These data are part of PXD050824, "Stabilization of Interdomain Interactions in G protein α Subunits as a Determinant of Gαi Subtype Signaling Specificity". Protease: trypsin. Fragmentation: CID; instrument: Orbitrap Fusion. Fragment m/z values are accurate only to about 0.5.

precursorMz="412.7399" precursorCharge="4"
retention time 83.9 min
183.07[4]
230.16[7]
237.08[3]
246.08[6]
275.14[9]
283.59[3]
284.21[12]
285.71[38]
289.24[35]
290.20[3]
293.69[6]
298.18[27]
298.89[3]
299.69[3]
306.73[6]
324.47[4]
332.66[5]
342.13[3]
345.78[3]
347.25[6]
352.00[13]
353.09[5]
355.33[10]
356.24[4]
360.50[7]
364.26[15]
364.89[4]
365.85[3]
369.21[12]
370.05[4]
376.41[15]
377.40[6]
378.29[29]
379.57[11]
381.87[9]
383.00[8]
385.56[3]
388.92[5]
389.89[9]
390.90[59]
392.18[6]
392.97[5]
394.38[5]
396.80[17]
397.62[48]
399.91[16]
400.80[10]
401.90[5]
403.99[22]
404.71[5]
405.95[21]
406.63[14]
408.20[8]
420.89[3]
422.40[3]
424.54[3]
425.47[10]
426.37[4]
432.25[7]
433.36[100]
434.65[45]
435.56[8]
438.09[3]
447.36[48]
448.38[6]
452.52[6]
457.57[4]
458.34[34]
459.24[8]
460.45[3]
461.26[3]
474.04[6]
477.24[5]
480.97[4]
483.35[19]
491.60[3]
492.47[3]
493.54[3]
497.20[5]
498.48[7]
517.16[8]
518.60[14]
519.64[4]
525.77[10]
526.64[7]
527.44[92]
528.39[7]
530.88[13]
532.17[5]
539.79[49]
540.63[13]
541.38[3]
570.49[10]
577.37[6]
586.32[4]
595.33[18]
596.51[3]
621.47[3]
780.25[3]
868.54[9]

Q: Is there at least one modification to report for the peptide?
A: Yes, the peptide carries a TMT 6/10/11-plex tag on the N-terminus, carbamidomethylation on C4 and a TMT 6/10/11-plex tag on K10.

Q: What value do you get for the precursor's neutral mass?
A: By the relation M = (m/z − 1.00728) × 4, M is 1646.930 Da.

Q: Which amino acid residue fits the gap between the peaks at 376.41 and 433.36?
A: It works out to 56.95, which fits glycine (G) (residue mass 57.02).

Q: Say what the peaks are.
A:
m/z 376.41: y1
m/z 433.36: y2
m/z 570.49: y3
m/z 285.71: y3(2+)
m/z 390.90: y5(2+)
m/z 447.36: y6(2+)
m/z 527.44: y7(2+)
m/z 397.62: y8(3+)
m/z 458.34: b2
m/z 595.33: b3
m/z 298.18: b3(2+)
m/z 378.29: b4(2+)
m/z 868.54: b5
m/z 434.65: b5(2+)
m/z 483.35: b6(2+)
m/z 539.79: b7(2+)
m/z 530.88: b7-18(2+)
m/z 459.24: b2+i
m/z 596.51: b3+i

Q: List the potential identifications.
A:
* [+229.1629]-LDHC[+57.0215]LPLHGK[+229.1629] (prob. 99%)

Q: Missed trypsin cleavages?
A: None were missed.

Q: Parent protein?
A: Synaptotagmin-like protein 4 (SYTL4, Q96C24), residues 474 to 483.

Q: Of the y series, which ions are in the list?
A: y1, y2, y3, y5, y6, y7 and y8.

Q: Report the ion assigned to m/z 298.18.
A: Peak at m/z 298.18, assigned b3(2+): the first 3 residues (LDH), charge 2+.